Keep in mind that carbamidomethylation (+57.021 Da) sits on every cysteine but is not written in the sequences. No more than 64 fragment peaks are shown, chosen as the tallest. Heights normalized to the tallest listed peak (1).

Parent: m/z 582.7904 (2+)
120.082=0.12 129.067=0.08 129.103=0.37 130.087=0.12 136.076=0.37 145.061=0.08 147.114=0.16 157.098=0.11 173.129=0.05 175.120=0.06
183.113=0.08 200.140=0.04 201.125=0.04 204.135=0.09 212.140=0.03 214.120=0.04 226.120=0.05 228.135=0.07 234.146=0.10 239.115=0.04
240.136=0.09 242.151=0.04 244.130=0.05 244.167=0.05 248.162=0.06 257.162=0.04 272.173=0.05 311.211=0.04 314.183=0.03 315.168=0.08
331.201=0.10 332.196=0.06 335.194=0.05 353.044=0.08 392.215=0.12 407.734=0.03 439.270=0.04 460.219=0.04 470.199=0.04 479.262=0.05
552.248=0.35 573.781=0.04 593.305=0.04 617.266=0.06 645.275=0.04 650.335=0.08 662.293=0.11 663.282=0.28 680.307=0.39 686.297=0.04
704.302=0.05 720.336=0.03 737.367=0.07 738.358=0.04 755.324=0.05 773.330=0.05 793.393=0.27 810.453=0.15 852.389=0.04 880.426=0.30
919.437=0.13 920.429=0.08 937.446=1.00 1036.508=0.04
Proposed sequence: AGVGSIQCGSTK
Confidence: 0.99
Not ruled out: nothing close
Monoisotopic mass: 1163.5605 Da
Precursor error: +5.0 ppm
Matched intensity: 66%
Cleavages seen: 10 of 11
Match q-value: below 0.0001
Residues the ladder does not order: A1-G2
Marked peaks: [(129.067, "b2"), (129.103, "y1-H2O"), (130.087, "y1-NH3"), (145.061, "internal-GS"), (147.114, "y1"), (157.098, "internal-GV"), (173.129, "internal-SI-CO"), (183.113, "internal-SI-H2O"), (200.140, "a3"), (201.125, "internal-SI"), (214.120, "internal-GVG"), (226.120, "internal-VGS-H2O"), (228.135, "b3"), (242.151, "internal-IQ"), (244.130, "internal-VGS"), (248.162, "y2"), (335.194, "y3"), (392.215, "y4"), (460.219, "y9-H2O^2"), (552.248, "y5"), (573.781, "precursor-H2O^2"), (662.293, "y6-H2O"), (663.282, "y6-NH3"), (680.307, "y6"), (793.393, "y7"), (880.426, "y8"), (919.437, "y9-H2O"), (920.429, "y9-NH3"), (937.446, "y9"), (1036.508, "y10")]

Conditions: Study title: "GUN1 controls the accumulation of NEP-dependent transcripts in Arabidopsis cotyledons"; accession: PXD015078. Biological source: Arabidopsis thaliana. Sample conditions: strain: Col-0; genotype: wild type; material: seedlings (cotyledons); treatment: lincomycin; time: 6 days after sowing; extract: soluble protein fraction. Enzyme used for proteolysis: trypsin. The instrument used was Q Exactive.